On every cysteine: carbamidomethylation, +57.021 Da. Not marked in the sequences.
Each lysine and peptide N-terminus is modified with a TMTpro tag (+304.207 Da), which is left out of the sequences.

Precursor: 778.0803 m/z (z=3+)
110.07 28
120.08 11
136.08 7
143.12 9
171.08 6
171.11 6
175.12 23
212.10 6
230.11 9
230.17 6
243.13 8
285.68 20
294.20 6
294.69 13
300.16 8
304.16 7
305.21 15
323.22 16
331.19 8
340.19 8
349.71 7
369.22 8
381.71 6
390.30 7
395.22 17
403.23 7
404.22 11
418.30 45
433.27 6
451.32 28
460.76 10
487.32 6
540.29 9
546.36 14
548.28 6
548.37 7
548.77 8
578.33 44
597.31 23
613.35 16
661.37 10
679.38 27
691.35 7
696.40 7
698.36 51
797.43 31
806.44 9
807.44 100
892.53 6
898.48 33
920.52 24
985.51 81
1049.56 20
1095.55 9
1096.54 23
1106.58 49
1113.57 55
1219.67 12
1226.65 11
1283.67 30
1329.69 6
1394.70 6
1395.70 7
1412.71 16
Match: LCTQLEGLQSTVTGHVER
Assignment confidence: 0.99
Close rivals: nothing close
Molecular formula: C92[13C]7H167N27[15N]2O33S; Calculated mass: 2331.2177 Da; Error: +0.6 ppm; Intensity explained: 77%; Backbone bonds with an ion: 17 of 17; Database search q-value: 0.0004; Protein: Enhancer of mRNA-decapping protein 4 (EDC4, Q6P2E9); Measured neutral mass: 2331.219 Da
Interpreted peaks:
imm. H	110.07
GL-28 internal	143.12
GL internal	171.11
y_1	175.12
TQ-18 internal	212.10
TQ internal	230.11
LE internal	243.13
LEG internal	300.16
y_2	304.16
whole tag	305.21
a_1	390.30
y_3	403.23
b_1	418.30
y_4	540.29
y_10-18^2	548.28
y_10-17^2	548.77
b_2	578.33
y_5	597.31
b_3-18	661.37
b_3	679.38
y_6	698.36
y_7	797.43
b_4	807.44
a_5	892.53
y_8	898.48
b_5	920.52
y_9	985.51
b_6	1049.56
y_10-18	1095.55
y_10-17	1096.54
b_7	1106.58
y_10	1113.57
b_8	1219.67
y_11	1226.65
y_12	1283.67
y_13-18	1394.70
y_13-17	1395.70
y_13	1412.71

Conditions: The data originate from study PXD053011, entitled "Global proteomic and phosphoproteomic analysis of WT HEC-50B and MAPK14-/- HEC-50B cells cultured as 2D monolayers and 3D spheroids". The sample originates from Homo sapiens. The sample: strain: HEC-50B; material: cells; time: 12 days culture; extract: phosphopeptides (Fe-NTA enrichment); mixed conditions: wild type and MAPK14 knockout, 2D monolayer and 3D spheroid; fraction: 2. The digest was prepared with trypsin. Acquisition: HCD on Orbitrap Exploris 480.